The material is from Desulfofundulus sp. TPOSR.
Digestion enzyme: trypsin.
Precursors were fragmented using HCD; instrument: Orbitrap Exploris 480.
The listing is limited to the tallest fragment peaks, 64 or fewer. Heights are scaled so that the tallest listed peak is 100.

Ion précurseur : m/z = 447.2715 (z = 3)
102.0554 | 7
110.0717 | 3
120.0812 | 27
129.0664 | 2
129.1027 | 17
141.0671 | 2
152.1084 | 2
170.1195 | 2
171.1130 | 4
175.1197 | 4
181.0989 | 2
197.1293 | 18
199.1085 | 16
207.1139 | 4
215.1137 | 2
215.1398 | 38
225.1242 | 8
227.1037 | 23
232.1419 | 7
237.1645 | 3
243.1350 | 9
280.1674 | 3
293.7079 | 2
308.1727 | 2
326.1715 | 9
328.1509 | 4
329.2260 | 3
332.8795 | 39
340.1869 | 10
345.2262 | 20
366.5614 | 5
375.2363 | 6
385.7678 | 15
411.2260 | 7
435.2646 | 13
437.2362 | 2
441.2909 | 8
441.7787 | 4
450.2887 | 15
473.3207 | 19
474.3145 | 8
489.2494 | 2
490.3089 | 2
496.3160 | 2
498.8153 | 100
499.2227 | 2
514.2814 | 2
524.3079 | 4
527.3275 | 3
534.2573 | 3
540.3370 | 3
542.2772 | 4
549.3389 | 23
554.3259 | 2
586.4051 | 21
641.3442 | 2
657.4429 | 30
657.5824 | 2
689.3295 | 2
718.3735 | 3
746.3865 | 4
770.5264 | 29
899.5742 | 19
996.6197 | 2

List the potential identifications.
{"ELTPELALKLGR": 0.99}

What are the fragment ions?
y_1 175.1197
y_2 232.1419
y_3 345.2262
y_4 473.3207
y_4²⁺ 237.1645
y_5 586.4051
y_5²⁺ 293.7079
y_6 657.4429
y_6²⁺ 329.2260
y_7 770.5264
y_7²⁺ 385.7678
y_8 899.5742
y_8²⁺ 450.2887
y_9 996.6197
y_9²⁺ 498.8153
y_9³⁺ 332.8795
y_10²⁺ 549.3389
y_10³⁺ 366.5614
b_2 243.1350
y_2-NH3 215.1137
y_8-NH3²⁺ 441.7787
y_10-H2O²⁺ 540.3370
b_2-H2O 225.1242
b_3-H2O 326.1715
a_1 102.0554
a_2 215.1398
int LG 171.1130
int TP-H2O 181.0989
int TP 199.1085
int PE 227.1037
int TPE 328.1509
int PEL 340.1869
int PELA 411.2260
int PELAL 524.3079